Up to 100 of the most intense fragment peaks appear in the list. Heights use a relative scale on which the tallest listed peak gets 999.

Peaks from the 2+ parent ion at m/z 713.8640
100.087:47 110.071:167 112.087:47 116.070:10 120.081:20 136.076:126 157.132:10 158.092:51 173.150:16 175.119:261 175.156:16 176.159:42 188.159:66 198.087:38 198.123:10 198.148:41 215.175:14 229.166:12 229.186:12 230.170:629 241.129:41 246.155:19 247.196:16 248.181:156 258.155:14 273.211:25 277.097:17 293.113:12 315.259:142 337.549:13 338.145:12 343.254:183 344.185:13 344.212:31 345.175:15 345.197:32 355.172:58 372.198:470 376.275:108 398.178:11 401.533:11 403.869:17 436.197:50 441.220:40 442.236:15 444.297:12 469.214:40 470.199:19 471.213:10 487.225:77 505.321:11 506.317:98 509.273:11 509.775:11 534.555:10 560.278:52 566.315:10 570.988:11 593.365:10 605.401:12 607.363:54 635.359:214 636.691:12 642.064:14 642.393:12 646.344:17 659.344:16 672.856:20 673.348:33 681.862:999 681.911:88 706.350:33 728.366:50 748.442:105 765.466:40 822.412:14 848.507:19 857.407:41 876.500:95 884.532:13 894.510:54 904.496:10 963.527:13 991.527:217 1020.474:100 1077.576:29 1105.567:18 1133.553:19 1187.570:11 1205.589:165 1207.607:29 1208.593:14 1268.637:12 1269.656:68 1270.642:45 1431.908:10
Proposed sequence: (+229.16)-IYELQN(+0.98)NM(+15.99)R (confidence 98%)
Chemical formula: C58[13C]4H100N15[15N]O20S
Calculated monoisotopic mass: 1425.7125 Da
Cleavages seen: 8 of 8
Protein: PfRON5 (F1CMW8)
Residues: 995-1003
Residues whose order the peaks leave open: none
Peak labels: 112.087 immonium R-NH3, 136.076 immonium Y, 158.092 y1-NH3, 175.119 y1, 230.170 whole tag, 258.155 y2-CH4SO, 315.259 a1, 343.254 b1, 372.198 y3-CH4SO, 436.197 y3, 487.225 y4-CH4SO, 506.317 b2, 607.363 a3, 635.359 b3, 681.862 precursor-CH4SO 2+, 728.366 y6-CH4SO, 748.442 b4, 848.507 a5, 857.407 y7-CH4SO, 876.500 b5, 963.527 a6, 991.527 b6, 1020.474 y8-CH4SO, 1077.576 a7, 1105.567 b7

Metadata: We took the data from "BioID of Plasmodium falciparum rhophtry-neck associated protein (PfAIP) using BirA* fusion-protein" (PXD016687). In terms of species, the sample is from Plasmodium falciparum. The sample: material: schizont-infected erythrocytes; genotype: PfAIP-2xFKBP-GFP with mCherry-FRB-BirA* ligase; extract: streptavidin enrichment of biotinylated proteins; method: TMT labelling, nanoLC-MS/MS Q Exactive Plus, positive DDA; mixed samples: rapalog-treated and untreated. Proteolytic enzyme: trypsin.